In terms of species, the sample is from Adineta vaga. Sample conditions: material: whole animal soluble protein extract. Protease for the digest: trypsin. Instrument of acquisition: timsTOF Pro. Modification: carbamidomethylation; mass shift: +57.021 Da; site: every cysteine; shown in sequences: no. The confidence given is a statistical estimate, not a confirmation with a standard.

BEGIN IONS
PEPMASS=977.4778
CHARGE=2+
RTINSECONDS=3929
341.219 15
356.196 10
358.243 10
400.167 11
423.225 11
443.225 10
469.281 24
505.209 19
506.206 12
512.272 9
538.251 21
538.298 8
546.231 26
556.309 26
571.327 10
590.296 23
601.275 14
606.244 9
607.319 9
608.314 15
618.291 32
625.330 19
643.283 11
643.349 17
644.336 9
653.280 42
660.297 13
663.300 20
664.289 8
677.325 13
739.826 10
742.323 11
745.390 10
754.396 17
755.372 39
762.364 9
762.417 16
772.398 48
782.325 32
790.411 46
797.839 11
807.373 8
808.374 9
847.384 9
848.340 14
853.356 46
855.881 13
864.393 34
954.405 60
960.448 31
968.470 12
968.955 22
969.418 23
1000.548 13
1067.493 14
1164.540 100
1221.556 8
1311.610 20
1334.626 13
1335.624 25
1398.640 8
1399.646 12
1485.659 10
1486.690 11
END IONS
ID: ILNQSSFPITAEN[Deamidated]DFEK
Confidence: very strong, 99%
Chemical formula: C87H132N20O31; Calculated mass: 1952.9367 Da; Error: +2.2 ppm; Explained intensity: 58%; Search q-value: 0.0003; Measured neutral mass: 1952.941 Da
Peaks accounted for: 1164.540 [y10] | 954.405 [y8] | 772.398 [b7-18] | 853.356 [y7] | 790.411 [b7] | 653.280 [y5] | 864.393 [y15^2] | 782.325 [y6] | 556.309 [b5] | 469.281 [b4] | 968.955 [prec-17^2] | 538.251 [y4] | 1311.610 [y11] | 625.330 [b6-18] | 643.349 [b6] | 762.417 [a7] | 341.219 [b3] | 1067.493 [y9] | 855.881 [y15-17^2] | 1000.548 [b9] | 968.470 [prec-18^2] | 1399.646 [y12 iso1] | 423.225 [y3] | 1485.659 [y13] | 356.196 [internal LNQ] | 443.225 [internal LNQS] | 512.272 [internal PITAE] | 807.373 [y14^2] | 538.298 [b5-18] | 1398.640 [y12]